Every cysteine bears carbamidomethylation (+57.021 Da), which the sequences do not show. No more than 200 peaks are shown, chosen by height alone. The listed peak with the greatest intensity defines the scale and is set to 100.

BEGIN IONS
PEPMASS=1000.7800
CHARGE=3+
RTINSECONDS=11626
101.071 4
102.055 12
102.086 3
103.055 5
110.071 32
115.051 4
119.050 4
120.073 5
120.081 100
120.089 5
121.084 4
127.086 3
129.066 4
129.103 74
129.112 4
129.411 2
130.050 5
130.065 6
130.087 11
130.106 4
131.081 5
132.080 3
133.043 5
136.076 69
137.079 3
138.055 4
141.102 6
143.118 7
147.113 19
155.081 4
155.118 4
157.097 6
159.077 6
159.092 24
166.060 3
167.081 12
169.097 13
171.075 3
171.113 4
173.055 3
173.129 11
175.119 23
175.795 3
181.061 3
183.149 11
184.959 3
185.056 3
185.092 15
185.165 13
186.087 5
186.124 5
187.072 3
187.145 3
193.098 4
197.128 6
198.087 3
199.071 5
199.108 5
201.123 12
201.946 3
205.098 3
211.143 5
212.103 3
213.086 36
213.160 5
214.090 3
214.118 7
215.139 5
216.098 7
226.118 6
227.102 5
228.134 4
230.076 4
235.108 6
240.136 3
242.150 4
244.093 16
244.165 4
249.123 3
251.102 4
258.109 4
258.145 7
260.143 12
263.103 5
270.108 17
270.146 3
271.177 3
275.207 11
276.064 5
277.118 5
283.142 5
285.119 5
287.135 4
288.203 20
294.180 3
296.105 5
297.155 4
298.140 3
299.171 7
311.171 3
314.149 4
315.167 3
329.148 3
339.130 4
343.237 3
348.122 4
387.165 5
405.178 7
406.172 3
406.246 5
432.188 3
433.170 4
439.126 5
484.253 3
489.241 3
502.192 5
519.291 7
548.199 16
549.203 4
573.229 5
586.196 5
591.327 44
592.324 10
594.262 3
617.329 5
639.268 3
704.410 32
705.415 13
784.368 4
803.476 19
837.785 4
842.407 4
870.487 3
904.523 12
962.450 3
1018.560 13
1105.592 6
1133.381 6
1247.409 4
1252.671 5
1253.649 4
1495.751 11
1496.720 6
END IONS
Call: ASPDGYDCYFDNVGGEFSNTVIGQMKK selected as M+1, probability 0.90
Mods: only the fixed ones
Formula: C130H191N33O45S2
Calculated monoisotopic mass: 2998.3113 Da
Matched intensity: 48%
Taxon: Homo sapiens
Measured neutral mass: 2999.318 Da (M+1 peak)
Interpreted peaks:
147.113  y1
275.207  y2
406.246  y3
591.327  y5
704.410  y6
803.476  y7
904.523  y8
1018.560  y9
1105.592  y10
1252.671  y11
1495.751  y14
159.077  b2
129.103  y1-H2O
130.087  y1-NH3
573.229  b6-H2O
131.081  a2
228.134  a3
214.118  VGG internal
244.093  GGE internal
270.108  PDG internal
297.155  NTV-H2O internal
299.171  IGQ internal
315.167  NTV internal
433.170  PDGY internal
439.126  YDC internal
548.199  PDGYD internal
586.196  DCYF internal
101.071  immonium Q
102.055  immonium E
120.081  immonium F
133.043  immonium C(cam)
136.076  immonium Y
121.084  immonium F 13C
137.079  immonium Y 13C
549.203  PDGYD internal 13C
705.415  y6 13C

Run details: The sample was sourced from Homo sapiens. Conditions of this sample: material: primary fibroblasts; treatment: interleukin 1-beta; extract: cytoplasmic fraction; method: Q Exactive, data-dependent, label-free. The digest was prepared with trypsin. Fragmentation used: HCD.